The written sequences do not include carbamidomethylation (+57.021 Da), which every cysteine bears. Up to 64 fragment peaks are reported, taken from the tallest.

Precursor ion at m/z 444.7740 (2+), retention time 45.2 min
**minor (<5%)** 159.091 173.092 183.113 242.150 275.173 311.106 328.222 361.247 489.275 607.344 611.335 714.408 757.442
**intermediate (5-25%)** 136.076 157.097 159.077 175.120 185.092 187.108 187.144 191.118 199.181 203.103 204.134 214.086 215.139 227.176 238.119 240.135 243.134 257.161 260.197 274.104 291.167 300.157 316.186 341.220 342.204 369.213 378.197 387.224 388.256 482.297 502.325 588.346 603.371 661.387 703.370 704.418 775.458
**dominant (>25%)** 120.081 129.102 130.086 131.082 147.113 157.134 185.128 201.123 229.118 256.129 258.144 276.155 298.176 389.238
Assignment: IATTLLEK (prob. 99%)
PTMs: none
Precursor mass error: +0.7 ppm
Backbone bonds with an ion: 7 of 7
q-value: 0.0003
From protein: ATP-dependent zinc metalloprotease FtsH (ftsH, Q73QH3)
Protein positions: 625-632
Order taken from the database: none
Fragment ions:
157.134  a2
129.102  y1-H2O
147.113  y1
258.144  y2-H2O
185.128  b2
298.176  internal-TTL-H2O
130.086  y1-NH3
389.238  y3
276.155  y2
775.458  y7
704.418  y6
316.186  internal-TTL
369.213  b4-H2O
502.325  y4
387.224  b4
603.371  y5
482.297  b5-H2O
328.222  internal-TLL
757.442  y7-H2O

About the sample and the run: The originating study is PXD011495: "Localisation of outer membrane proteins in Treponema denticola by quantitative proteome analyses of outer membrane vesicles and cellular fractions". Sample origin: Treponema denticola ATCC 35405. Sample details: strain: ATCC 35405. The proteins were cleaved with trypsin. Analysis was carried out on Q Exactive.